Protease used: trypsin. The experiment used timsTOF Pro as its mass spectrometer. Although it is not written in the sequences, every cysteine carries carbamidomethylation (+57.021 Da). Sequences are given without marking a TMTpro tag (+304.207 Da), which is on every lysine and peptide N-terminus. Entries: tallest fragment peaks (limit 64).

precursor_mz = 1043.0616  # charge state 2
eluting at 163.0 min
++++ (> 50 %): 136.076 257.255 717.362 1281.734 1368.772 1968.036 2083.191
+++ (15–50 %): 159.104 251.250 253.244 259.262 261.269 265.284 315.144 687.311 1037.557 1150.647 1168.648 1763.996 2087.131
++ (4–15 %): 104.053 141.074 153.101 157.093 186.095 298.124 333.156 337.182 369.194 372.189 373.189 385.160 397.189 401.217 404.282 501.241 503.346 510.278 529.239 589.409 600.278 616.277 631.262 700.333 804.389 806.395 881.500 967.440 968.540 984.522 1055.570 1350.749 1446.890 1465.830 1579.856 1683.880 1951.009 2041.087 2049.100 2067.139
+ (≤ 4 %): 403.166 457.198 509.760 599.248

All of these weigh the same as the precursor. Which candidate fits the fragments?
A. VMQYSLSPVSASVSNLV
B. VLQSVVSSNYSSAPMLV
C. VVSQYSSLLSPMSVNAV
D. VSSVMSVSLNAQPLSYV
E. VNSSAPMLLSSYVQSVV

C, VVSQYSSLLSPMSVNAV.

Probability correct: 0.99
Labelled peaks: b16 1968.04, b10 1368.77, b9 1281.73, imm Y 136.08, y7 717.36, b8 1168.65, b8-H2O 1150.65, b7-H2O 1037.56, b6 968.54, int PMSVNA 600.28, b10-H2O 1350.75, y8 804.39, b13 1683.88, b16-NH3 1951.01, y7-NH3 700.33, b5 881.50, int PMSVN 529.24, imm M 104.05, b12-NH3 1579.86, b1 404.28, b2 503.35, b11 1465.83, int SVNA 372.19, b7 1055.57, int SPMS 403.17